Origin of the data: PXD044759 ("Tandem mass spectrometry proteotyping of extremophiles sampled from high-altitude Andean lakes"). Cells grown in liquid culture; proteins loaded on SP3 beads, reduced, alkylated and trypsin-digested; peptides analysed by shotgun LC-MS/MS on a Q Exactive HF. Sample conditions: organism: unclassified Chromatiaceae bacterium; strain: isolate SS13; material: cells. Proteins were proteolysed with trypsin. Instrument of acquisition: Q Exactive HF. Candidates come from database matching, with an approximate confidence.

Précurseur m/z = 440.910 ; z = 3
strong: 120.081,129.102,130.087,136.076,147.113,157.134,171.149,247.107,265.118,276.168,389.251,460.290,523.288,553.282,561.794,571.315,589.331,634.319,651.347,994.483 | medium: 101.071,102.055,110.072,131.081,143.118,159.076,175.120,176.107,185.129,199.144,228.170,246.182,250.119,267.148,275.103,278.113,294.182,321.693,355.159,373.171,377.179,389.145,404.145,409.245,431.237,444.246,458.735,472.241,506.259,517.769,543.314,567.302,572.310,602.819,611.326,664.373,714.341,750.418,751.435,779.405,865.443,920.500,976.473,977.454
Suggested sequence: VVKEDVQNYVK, almost certain
Modified residues: none
Chemical formula: C59H97N15O19
Theoretical neutral mass: 1319.7085 Da
Explained intensity: 55%
Bond coverage: 10 of 10
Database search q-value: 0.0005
Residues whose order the peaks leave open: none
Fragment ions: 147.113: y1, 246.182: y2, 409.245: y3, 523.288: y4, 651.347: y5, 750.418: y6, 865.443: y7, 994.483: y8, 561.794: y9 2+, 611.326: y10 2+, 199.144: b2, 571.315: b5, 129.102: y1-H2O, 130.087: y1-NH3, 228.170: y2-H2O, 506.259: y4-NH3, 634.319: y5-NH3, 976.473: y8-H2O, 977.454: y8-NH3, 553.282: y9-NH3 2+, 602.819: y10-NH3 2+, 171.149: a2, 543.314: a5, 373.171: KED internal, 472.241: VKED internal, 101.071: immonium Q, 102.055: immonium E, 136.076: immonium Y